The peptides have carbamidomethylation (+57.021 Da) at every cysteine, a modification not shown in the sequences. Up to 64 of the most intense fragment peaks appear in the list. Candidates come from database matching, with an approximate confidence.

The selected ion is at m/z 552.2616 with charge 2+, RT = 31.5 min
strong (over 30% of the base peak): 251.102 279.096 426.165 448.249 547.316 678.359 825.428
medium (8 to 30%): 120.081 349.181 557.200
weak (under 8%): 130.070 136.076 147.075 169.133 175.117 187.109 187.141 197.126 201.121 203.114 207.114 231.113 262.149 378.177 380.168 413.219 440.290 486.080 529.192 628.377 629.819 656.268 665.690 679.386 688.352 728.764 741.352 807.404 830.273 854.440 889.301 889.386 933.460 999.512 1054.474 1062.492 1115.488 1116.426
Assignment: DYFMVVSSR
Confidence in the match: high, 99%
Alternative assignments: none
Calculated monoisotopic mass: 1102.5117 Da
Precursor error: -2.8 ppm
Cleavages seen: 7 of 8
Neutral mass: 1102.509 Da
Ions assigned:
mz,ion
825.428,y(7)
678.359,y(6)
547.316,y(5)
251.102,a(2)
426.165,b(3)
279.096,b(2)
448.249,y(4)
120.081,imm F
349.181,y(3)
557.200,b(4)
136.076,imm Y
656.268,b(5)
413.219,y(7)²⁺
262.149,y(2)
231.113,int MV
807.404,y(7)-H2O
175.117,y(1)
187.109,int VS

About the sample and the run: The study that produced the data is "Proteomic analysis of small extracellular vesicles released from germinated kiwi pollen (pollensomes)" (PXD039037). The sample was prepared from Actinidia chinensis. EVs pelleted by ultracentrifugation (100000 g) from germination medium, lysed in RIPA, S-trap trypsin digestion, RP-HPLC (C18 microflow) on TripleTOF 6600+, data-dependent acquisition (Top 30). Sample conditions: material: extracellular vesicles from pollen; treatment: germinated pollen; medium: germination medium (10% sucrose, boric acid, calcium nitrate). The proteins had been digested by trypsin. Run on TripleTOF 6600.